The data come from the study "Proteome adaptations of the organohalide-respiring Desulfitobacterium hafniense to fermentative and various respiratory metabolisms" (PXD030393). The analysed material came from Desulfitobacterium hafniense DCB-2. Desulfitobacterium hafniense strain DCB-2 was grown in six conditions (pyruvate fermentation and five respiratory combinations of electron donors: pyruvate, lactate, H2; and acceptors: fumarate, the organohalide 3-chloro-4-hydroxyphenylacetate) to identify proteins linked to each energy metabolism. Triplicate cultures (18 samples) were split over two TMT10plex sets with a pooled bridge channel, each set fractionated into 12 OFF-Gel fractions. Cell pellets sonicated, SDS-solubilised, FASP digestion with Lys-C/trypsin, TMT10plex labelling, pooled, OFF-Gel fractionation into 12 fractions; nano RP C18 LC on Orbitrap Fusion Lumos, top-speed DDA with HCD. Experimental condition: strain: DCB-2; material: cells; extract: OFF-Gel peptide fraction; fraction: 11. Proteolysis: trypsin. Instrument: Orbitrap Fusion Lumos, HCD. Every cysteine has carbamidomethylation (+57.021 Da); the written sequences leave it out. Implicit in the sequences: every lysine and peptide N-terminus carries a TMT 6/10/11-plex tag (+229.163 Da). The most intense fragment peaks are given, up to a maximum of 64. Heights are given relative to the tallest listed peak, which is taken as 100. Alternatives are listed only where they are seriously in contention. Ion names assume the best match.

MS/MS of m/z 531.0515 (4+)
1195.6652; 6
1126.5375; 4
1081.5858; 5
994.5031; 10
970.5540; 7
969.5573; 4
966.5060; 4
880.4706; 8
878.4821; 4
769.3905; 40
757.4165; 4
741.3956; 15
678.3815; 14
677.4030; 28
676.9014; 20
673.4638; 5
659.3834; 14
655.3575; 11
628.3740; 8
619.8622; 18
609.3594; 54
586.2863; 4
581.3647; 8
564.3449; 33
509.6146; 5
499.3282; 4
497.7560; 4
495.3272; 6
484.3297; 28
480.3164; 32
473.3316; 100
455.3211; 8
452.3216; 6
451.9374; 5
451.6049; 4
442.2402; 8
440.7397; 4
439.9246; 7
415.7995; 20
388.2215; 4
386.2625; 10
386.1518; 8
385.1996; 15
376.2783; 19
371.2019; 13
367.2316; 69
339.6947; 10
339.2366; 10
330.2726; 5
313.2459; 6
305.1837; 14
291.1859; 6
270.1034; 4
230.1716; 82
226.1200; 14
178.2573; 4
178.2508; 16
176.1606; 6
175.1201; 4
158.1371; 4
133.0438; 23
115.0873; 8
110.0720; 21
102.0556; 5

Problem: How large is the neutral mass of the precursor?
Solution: Using (m/z − 1.00728) × 4, the mass is 2120.177 Da.

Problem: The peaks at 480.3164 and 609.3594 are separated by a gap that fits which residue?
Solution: The step is 129.0430; glutamate (E) has residue mass 129.0426 and matches it.

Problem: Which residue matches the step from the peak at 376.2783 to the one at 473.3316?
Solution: A gap of 97.0533 fits proline (P), residue mass 97.0528.

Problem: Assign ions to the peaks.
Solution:
102.0556: imm. E
110.0720: imm. H
133.0438: imm. C(cam)
226.1200: internal-PQ
230.1716: cleaved tag
305.1837: b3^2+
339.2366: a1
367.2316: b1
376.2783: y1
385.1996: b4^2+
386.1518: internal-CPQ
415.7995: y3^2+
451.6049: y7^3+
451.9374: y7^3+ iso1
452.3216: a2
455.3211: y2-H2O
473.3316: y2
480.3164: b2
484.3297: y4^2+
495.3272: internal-HK
497.7560: b6^2+
564.3449: y5^2+
581.3647: a3
609.3594: b3
619.8622: y6-NH3^2+
628.3740: y6^2+
655.3575: internal-CHK
676.9014: y7^2+
677.4030: y7^2+ iso1
741.3956: a4
769.3905: b4
880.4706: internal-PQCHK
966.5060: a6
994.5031: b6

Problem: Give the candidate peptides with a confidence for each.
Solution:
1. HIECPQCHKPK [99%]

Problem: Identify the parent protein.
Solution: Large ribosomal subunit protein bL32 (rpmF, Q24U37), residues 27 to 37.

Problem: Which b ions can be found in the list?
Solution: b1, b2, b3, b4 and b6.

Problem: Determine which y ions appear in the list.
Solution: y1, y2, y3, y4, y5, y6 and y7.